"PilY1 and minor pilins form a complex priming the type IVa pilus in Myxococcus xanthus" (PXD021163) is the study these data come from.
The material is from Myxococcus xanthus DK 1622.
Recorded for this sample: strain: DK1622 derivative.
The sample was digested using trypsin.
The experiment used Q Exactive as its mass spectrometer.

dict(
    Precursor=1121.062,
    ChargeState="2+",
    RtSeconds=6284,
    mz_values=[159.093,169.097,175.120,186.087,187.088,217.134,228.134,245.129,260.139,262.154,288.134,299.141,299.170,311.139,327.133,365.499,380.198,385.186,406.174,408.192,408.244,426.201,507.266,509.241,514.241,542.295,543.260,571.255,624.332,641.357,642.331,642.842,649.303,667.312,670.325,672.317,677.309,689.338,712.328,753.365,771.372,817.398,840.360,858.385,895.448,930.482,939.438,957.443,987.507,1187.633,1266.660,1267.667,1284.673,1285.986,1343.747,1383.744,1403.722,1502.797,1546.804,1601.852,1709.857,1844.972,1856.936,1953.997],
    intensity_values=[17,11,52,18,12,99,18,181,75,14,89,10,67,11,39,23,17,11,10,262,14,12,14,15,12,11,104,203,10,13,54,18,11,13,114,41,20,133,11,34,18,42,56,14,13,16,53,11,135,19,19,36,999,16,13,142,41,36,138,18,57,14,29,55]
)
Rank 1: TWPFYYVPSIGIQPGTGAMR
Estimated confidence: near certain, 99%
Matched intensity: 85%
Residues whose order the peaks leave open: T1-W2, S9-I10, P14-M19
Fragment matches: y1 175.120 | y7 689.338 | y8 817.398 | y9 930.482 | y10 987.507 | y12 1187.633 | y13 1284.673 | y13++ 642.842 | y14 1383.744 | y15 1546.804 | y16 1709.857 | y17 1856.936 | y18 1953.997 | b2 288.134 | b3 385.186 | b6 858.385 | b7 957.443 | y7-NH3 672.317 | y11-NH3++ 542.295 | y13-H2O 1266.660 | y13-NH3 1267.667 | b4-H2O 514.241 | b5-H2O 677.309 | b6-H2O 840.360 | b7-H2O 939.438 | a2 260.139 | PF-CO internal 217.134 | PF internal 245.129 | YY-CO internal 299.141 | GIQ internal 299.170 | FY internal 311.139 | YY internal 327.133 | PFY internal 408.192 | YYV internal 426.201 | PFYY internal 571.255 | PFYYV internal 670.325 | immonium W 159.093